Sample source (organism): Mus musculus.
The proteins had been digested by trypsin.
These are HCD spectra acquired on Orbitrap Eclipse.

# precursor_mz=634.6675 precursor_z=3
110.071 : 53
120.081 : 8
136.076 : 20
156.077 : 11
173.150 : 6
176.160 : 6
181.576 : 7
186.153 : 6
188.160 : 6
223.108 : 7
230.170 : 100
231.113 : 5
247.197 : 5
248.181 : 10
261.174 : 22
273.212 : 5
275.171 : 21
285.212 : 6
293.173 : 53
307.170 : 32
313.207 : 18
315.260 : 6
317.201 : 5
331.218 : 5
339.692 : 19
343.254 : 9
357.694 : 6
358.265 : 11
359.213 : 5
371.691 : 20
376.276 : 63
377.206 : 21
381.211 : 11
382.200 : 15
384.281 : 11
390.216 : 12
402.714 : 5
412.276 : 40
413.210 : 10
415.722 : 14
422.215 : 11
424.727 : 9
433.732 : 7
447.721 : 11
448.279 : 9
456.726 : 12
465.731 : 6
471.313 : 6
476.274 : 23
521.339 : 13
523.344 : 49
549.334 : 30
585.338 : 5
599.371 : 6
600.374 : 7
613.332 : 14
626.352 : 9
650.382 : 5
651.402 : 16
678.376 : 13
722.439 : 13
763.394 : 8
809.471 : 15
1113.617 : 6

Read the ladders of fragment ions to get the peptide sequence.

The neutral mass calculated from the precursor m/z 634.6675 and charge 3+ is 1900.981 Da.

With water plus a proton (19.018) as the starting point, the y ladder from the C-terminus reads:
y1 376.276: +357.258 = K(+229.16)
y2 523.344: +147.068 = F
y3 651.402: +128.058 = Q
y4 722.439: +71.037 = A
y5 809.471: +87.032 = S
MH+ minus the last y ion: 1092.52 = a gap, not read here

Starting from a proton (1.007), the b series reads from the N-terminus:
b1 377.206: +376.199 = M(+15.99) with the terminal +229.16
b2 476.274: +99.068 = V
b3 613.332: +137.058 = H

b 613.332 plus y 809.471 differs from the neutral mass plus two protons by 480.19 = a gap, not read here

What the steps support is [+229.1629]-M[+15.9949]VH(480.19 Da)SAQFK[+229.1629]; they leave the rest open.

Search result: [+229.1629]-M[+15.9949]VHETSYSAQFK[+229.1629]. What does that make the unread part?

480.19 = ETSY (calculated 480.186)
Its calculated mass is 1900.976 Da, and the precursor gives 1900.981.

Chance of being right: 0.99
Fragment ions: 230.170 is intact tag | 376.276 is y1 | 110.071 is Imm-H | 523.344 is y2 | 412.276 is b2-CH4SO | 307.170 is b3++ | 549.334 is b3-CH4SO | 476.274 is b2 | 377.206 is b1 | 371.691 is b4++ | 136.076 is Imm-Y | 651.402 is y3 | 809.471 is y5 | 613.332 is b3 | 678.376 is b4-CH4SO | 722.439 is y4 | 456.726 is b6-H2O++ | 358.265 is y1-H2O | 422.215 is b5++ | 413.210 is b5-H2O++ | 448.279 is a2 | 763.394 is y11++ | 120.081 is Imm-F | 465.731 is b6++ | 585.338 is a3